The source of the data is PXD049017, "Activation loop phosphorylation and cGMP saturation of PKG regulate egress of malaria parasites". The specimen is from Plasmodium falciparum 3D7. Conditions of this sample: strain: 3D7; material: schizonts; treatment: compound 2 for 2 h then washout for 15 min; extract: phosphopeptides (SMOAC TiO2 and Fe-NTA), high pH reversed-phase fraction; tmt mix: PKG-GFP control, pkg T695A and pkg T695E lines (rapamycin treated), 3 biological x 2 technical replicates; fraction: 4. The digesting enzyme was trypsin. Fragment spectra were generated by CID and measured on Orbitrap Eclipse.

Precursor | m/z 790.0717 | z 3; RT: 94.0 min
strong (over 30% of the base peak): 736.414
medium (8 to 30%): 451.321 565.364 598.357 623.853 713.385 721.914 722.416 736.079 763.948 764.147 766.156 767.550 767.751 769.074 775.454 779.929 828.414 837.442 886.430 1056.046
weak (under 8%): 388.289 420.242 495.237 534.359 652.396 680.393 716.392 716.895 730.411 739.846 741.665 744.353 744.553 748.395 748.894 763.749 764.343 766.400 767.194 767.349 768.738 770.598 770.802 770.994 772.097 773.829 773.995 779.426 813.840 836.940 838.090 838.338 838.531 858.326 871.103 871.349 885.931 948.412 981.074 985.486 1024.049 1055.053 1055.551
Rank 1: [+304.2071]-DIIEIRSDLT[+79.9663]DDM[+15.9949]K[+304.2071] [very strong, 98%]
Theoretical neutral mass: 2367.1890 Da; Precursor mass error: +1.8 ppm; Protein: SNF2 helicase, putative (PF3D7_0624600, C6KT82); Residues: 2109-2122; Taxon: Plasmodium falciparum; Order not fixed by the main ion series: I2-E4, I5-D8
Matched peaks: 420.242 -> b1, 451.321 -> y1, 534.359 -> y2-CH4SO, 598.357 -> y2, 623.853 -> b8²⁺, 680.393 -> b9²⁺, 713.385 -> y3, 721.914 -> b10-H3PO4²⁺, 722.416 -> b10-H3PO4²⁺+i, 748.395 -> y10-H3PO4²⁺, 748.894 -> y10-H3PO4²⁺+i, 768.738 -> parent-CH4SO³⁺, 775.454 -> b4, 779.426 -> b11-H3PO4²⁺, 779.929 -> b11-H3PO4²⁺+i, 828.414 -> y4, 836.940 -> b12-H3PO4²⁺, 837.442 -> b12-H3PO4²⁺+i, 885.931 -> b12²⁺, 886.430 -> b12²⁺+i